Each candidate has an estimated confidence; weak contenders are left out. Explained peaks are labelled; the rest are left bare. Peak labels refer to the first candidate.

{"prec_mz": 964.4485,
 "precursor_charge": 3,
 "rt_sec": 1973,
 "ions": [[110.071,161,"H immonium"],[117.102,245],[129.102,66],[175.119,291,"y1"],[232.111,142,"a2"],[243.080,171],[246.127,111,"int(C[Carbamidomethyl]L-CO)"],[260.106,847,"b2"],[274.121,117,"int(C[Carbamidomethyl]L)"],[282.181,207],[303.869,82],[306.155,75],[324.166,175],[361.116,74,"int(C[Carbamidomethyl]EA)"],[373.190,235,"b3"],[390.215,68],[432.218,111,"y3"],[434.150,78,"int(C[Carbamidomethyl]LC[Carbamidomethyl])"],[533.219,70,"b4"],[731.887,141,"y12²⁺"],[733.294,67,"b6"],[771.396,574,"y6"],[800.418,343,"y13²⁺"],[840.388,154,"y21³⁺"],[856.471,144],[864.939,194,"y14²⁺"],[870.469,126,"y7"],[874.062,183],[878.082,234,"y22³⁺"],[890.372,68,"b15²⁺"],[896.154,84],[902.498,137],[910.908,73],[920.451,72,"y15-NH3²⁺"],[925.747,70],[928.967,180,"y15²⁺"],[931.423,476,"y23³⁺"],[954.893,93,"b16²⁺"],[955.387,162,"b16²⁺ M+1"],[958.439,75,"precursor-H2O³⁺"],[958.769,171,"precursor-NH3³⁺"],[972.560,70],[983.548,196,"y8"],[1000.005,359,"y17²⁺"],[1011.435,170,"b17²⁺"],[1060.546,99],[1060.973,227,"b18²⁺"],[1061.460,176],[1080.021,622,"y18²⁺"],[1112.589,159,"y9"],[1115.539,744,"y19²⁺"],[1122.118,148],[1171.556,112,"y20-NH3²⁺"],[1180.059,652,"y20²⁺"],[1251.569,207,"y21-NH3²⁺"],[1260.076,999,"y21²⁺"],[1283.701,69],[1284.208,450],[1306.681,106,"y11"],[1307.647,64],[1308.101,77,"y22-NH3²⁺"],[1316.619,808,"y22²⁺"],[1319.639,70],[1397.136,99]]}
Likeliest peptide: VC[Carbamidomethyl]LC[Carbamidomethyl]EAC[Carbamidomethyl]AAQEHRGHELVPLEQER (0.99)
Modified residues: carbamidomethylation on C2, carbamidomethylation on C4 and carbamidomethylation on C7 | Formula: C118H191N39O40S3 | Explained intensity: 78% | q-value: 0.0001 | From protein: E3 ubiquitin-protein ligase TRIM47 (TRIM47, Q96LD4) | Order taken from the database: G14-H15, P19-E21, Q22-E23

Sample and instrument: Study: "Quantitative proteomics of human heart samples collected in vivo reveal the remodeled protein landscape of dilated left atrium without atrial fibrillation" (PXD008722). This one is from Homo sapiens. Recorded for this sample: material: right atrium biopsy; clinical group: mitral valve regurgitation; fraction: 3. Proteins were cut into peptides with trypsin. The measurements used Q Exactive as the mass spectrometer and HCD for fragmentation.